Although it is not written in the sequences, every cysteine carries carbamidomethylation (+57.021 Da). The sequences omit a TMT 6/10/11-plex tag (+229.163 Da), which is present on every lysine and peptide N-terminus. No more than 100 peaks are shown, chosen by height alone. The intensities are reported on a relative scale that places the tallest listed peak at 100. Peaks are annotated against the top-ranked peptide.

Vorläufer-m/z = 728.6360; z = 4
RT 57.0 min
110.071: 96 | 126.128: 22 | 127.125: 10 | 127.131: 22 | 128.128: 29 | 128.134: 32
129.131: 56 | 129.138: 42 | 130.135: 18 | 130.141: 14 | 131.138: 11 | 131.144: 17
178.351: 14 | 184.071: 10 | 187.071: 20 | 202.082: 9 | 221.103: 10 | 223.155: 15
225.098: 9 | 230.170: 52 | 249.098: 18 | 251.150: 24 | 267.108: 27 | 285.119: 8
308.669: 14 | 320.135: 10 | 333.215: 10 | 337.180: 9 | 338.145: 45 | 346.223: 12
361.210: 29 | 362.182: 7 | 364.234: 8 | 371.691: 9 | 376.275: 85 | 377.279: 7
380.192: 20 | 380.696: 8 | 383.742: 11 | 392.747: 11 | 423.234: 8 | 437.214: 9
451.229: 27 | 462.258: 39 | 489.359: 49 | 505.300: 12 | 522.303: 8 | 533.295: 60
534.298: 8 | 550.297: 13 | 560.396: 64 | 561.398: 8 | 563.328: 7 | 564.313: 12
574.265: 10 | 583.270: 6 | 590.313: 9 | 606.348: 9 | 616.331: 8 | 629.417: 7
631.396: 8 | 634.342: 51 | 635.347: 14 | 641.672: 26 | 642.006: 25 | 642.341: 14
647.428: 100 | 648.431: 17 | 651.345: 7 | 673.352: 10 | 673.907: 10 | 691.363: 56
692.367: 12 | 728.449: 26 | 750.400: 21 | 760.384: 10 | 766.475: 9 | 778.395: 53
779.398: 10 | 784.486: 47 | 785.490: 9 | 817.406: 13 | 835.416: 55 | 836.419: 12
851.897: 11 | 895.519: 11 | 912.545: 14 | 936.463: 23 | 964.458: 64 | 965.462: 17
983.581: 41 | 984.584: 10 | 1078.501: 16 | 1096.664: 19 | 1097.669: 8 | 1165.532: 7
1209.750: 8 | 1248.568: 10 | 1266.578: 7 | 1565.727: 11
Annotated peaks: y1 +K at 376.275, y2 +I at 489.359, y3 +A at 560.396, y4 +S at 647.428, y5 +H at 784.486, y5++ at 392.747, y6 +Q at 912.545, y7 +A at 983.581, y8 +I at 1096.664, y9 +L at 1209.750, y10++ +H at 673.907, b1 +M at 361.210, b2 +T at 462.258, b3 +A at 533.295, b4 +T at 634.342, b5 +G at 691.363, b6 +S at 778.395, b7 +G at 835.416, b8 +E at 964.458, b9 +N at 1078.501, b10 +S at 1165.532, b11 +T at 1266.578, b14 +VAE at 1565.727, b15++ +H at 851.897, y4-H2O at 629.417, y5-H2O at 766.475, y5-H2O++ at 383.742, y6-NH3 at 895.519, b4-H2O at 616.331, b5-H2O at 673.352, b6-H2O at 760.384, b7-H2O at 817.406, b11-H2O at 1248.568, a1 at 333.215, a3 at 505.300, a4 at 606.348, a6 at 750.400, a8 at 936.463, NS-H2O internal at 184.071, GE internal at 187.071, NS internal at 202.082, HL-CO internal at 223.155, HS internal at 225.098, EH-H2O internal at 249.098, HL internal at 251.150, EH internal at 267.108, AEH-H2O internal at 320.135, AEH internal at 338.145, EHL-H2O internal at 362.182, HLI internal at 364.234, EHL internal at 380.192, VAEH internal at 437.214, AEHL internal at 451.229, H immonium at 110.071, whole tag at 230.170, reporter at 126.128, reporter at 127.125, reporter at 127.131, reporter at 128.128, reporter at 128.134, reporter at 129.131, reporter at 129.138, reporter at 130.135, reporter at 130.141, reporter at 131.138, reporter at 131.144, y1 13C at 377.279, b3 13C at 534.298, y3 13C at 561.398, b4 13C at 635.347, y4 13C at 648.431, b5 13C at 692.367, b6 13C at 779.398, y5 13C at 785.490, b7 13C at 836.419, b8 13C at 965.462, y7 13C at 984.584, y8 13C at 1097.669
Possible sequences:
#1 MTATGSGENSTVAEHLIAQHSAIK, probability 0.99
Modifications: only the fixed ones
Matched intensity: 88%
Bond coverage: 21 of 23
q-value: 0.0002
Neutral mass: 2910.515 Da
Residues the ladder does not order: V12-E14

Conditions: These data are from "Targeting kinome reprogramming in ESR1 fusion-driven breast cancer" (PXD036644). Species in the dataset: Homo sapiens and Mus musculus. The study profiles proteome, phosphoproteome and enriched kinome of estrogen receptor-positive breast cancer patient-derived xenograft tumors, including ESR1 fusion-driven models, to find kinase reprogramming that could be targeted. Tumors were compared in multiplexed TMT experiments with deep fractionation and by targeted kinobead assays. Cryo-pulverized tumors lysed in 8M urea, LysC/trypsin digested, TMT11 labelled, high-pH RP fractionated (96 to 25 fractions); Fe-NTA phosphopeptide enrichment; Easy-nLC 1200 with Orbitrap Fusion Lumos, HCD. The sample: material: patient-derived xenograft tumor; clinical group: ER-positive breast cancer; fraction: 05. The peptides come from proteins digested with trypsin. Spectra were acquired by HCD fragmentation.